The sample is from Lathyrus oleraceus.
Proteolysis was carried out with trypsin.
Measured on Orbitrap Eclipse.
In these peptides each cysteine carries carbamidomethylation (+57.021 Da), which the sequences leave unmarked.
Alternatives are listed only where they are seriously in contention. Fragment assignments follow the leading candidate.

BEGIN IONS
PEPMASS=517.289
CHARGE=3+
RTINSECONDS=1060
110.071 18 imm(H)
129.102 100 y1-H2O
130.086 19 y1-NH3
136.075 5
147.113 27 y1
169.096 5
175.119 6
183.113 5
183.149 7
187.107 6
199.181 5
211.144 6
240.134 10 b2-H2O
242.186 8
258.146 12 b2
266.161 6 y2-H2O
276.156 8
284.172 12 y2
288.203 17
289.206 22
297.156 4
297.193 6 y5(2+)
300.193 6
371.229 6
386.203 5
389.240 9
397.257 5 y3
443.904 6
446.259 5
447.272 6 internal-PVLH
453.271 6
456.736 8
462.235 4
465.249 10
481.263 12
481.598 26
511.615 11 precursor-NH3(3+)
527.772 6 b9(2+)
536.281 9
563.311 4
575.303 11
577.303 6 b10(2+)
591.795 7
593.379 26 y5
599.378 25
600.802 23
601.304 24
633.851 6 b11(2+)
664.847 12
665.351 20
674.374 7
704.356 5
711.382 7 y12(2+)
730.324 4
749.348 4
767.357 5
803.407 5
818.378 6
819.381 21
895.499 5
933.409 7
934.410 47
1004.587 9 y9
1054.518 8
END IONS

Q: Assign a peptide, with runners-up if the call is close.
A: KECKPNSLPVLHK (prob. 99%)

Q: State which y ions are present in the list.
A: y1, y2, y3, y5, y9 and y12.

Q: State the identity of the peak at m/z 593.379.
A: The ion y5 gives the peak at m/z 593.379; it corresponds to the last 5 residues (PVLHK), charge 1+.

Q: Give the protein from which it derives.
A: Large ribosomal subunit protein uL24c (RPL24, P11893, Pisum sativum), residues 58 to 70; number of other genes with the same peptide: 1.